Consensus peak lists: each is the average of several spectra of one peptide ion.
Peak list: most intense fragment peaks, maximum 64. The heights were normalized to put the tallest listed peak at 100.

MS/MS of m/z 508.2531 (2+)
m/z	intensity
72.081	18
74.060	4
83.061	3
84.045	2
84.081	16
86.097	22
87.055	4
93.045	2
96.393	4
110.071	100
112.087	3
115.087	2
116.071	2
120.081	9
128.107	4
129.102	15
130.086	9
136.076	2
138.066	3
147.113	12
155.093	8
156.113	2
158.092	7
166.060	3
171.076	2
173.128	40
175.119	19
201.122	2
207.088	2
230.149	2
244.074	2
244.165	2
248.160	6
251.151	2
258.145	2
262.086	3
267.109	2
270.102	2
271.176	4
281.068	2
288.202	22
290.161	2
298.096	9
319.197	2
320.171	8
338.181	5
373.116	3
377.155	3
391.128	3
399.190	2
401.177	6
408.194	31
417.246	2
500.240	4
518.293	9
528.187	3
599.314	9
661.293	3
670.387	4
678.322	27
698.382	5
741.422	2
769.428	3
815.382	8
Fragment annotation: y1+ +R 175.119; y2+ +L 288.202; y3+ +E 417.246; y4+ +T 518.293; y5+ +C[Carbamidomethyl] 678.322; y6+ +H 815.382; y6++ 408.194; b2+ +SI 201.122; b3+ +H 338.181; y1-NH3+ 158.092; y2-NH3+ 271.176; y5-NH3+ 661.293; y6-H2O++ 399.190; b3-H2O+ 320.171; a2+ 173.128; internal C[Carbamidomethyl]T-H2O 244.074; internal IH 251.151; internal C[Carbamidomethyl]T 262.086; internal HC[Carbamidomethyl]-CO 270.102; internal HC[Carbamidomethyl] 298.096; internal C[Carbamidomethyl]TE-H2O 373.116; internal C[Carbamidomethyl]TE 391.128; internal HC[Carbamidomethyl]TE 528.187; imm(T) 74.060; imm(E-H2O) 84.045; imm(L/I) 86.097; imm(H) 110.071; imm(R-NH3) 112.087
Sequence: SIHC[Carbamidomethyl]TELR (0.99)
Formula: C41H70N14O14S; Theoretical neutral mass: 1014.4917 Da; Explained intensity: 66%

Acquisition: Sampled organism(s): Escherichia coli. Fragmentation method: HCD.